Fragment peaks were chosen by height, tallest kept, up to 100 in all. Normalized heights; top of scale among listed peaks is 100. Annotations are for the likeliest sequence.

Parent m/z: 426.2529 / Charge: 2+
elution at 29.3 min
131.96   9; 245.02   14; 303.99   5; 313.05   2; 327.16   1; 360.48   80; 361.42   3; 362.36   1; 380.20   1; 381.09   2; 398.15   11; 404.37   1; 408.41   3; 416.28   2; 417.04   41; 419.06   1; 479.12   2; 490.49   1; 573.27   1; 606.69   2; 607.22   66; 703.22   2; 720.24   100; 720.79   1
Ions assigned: 131.96 (y1 +L), 245.02 (y2 +I), 479.12 (b4), 607.22 (b5 +Q), 303.99 (b5 2+), 720.24 (b6 +I), 360.48 (b6 2+), 417.04 (precursor-H2O 2+)
Best hit: HIEVQIL
Match confidence: 0.95
Next best: none
Monoisotopic mass: 850.4913 Da | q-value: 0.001 | Measured neutral mass: 850.491 Da | Peptide ends: one end was not made by the enzyme

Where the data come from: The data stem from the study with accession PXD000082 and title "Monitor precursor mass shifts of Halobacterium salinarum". The study covers Halobacterium salinarum and Homo sapiens. The sample: strain: NRC-1; material: gas vesicle-depleted cell lysate; medium: complex Halobacterium medium with trace metals (CM+). Digested with trypsin. Instrument = LTQ Orbitrap; fragmentation = CID. The fragment scans are low resolution (about ±0.5 m/z).